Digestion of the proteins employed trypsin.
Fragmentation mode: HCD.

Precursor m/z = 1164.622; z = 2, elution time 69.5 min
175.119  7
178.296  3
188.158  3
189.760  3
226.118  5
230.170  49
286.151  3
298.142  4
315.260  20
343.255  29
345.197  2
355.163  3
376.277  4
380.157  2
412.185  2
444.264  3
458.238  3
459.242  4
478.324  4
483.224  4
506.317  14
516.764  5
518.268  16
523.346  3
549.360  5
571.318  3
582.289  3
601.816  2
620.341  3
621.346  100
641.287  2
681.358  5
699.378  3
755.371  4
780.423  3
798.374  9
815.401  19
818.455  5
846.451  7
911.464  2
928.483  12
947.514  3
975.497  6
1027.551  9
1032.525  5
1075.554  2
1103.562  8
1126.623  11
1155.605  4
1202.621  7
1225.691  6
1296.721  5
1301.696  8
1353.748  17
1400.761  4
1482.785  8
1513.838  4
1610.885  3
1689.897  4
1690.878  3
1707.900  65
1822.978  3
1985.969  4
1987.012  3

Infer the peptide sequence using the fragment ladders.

The precursor ion at m/z 1164.622 carries charge 2+, so its neutral mass is 2327.229 Da.

y series (read from the C-terminus; start 19.018, water plus a proton):
y1 175.119: +156.101 = R
y? 518.268: +343.149 = a gap (residues unknown)
y? 815.401: +297.133 = a gap (residues unknown)
y? 928.483: +113.082 = L/I
y? 1027.551: +99.068 = V
y? 1126.623: +99.072 = V
y? 1225.691: +99.068 = V
y? 1296.721: +71.030 = A
y? 1353.748: +57.027 = G
y? 1482.785: +129.037 = E
y? 1707.900: +225.115 = maybe P + Q; order not shown
What is left from the last y ion to MH+: 620.34 = a gap (residues unknown)

The b ions, taken from the N-terminus, build up from a proton (1.007):
b1 343.255: +342.248 = L/I with the terminal +229.16
b2 506.317: +163.062 = Y
b3 621.346: +115.029 = D
b5 846.451: +225.105 = maybe P + Q; order not shown
b6 975.497: +129.046 = E
b7 1032.525: +57.028 = G
b8 1103.562: +71.037 = A
b9 1202.621: +99.059 = V
b10 1301.696: +99.075 = V
b11 1400.761: +99.065 = V
b12 1513.838: +113.077 = L/I
b13 1610.885: +97.047 = P

The complement of y 518.268 lies 200.09 from b 1610.885: maybe A + E; order not shown

Sequence with mass gaps: (+229.16)-LYD<225.105>EGAVVVLP<200.09><343.149>R. Any L could be I.

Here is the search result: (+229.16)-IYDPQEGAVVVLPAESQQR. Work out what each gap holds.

PQ accounts for the 225.105 gap (calc. 225.111).
AE accounts for the 200.09 gap (calc. 200.080).
SQQ accounts for the 343.149 gap (calc. 343.149).
The peptide's calculated mass is 2327.232 Da.

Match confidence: 0.99
Assignments: 175.119 -> y1, 518.268 -> y4, 815.401 -> y7, 928.483 -> y8, 1027.551 -> y9, 1126.623 -> y10, 1225.691 -> y11, 1296.721 -> y12, 1353.748 -> y13, 1482.785 -> y14, 1707.900 -> y16, 1985.969 -> y18, 343.255 -> b1, 506.317 -> b2, 621.346 -> b3, 846.451 -> b5, 975.497 -> b6, 1032.525 -> b7, 1103.562 -> b8, 1202.621 -> b9, 1301.696 -> b10, 1400.761 -> b11, 1513.838 -> b12, 1610.885 -> b13, 286.151 -> y2-NH3, 798.374 -> y7-NH3, 911.464 -> y8-NH3, 1689.897 -> y16-H2O, 1690.878 -> y16-NH3, 315.260 -> a1, 478.324 -> a2, 818.455 -> a5, 1075.554 -> a8, 1155.605 -> p-H2O++, 226.118 -> int(PQ), 298.142 -> int(PAE), 355.163 -> int(PQE), 412.185 -> int(PQEG), 582.289 -> int(PQEGAV), 641.287 -> int(PAESQQ), 230.170 -> whole tag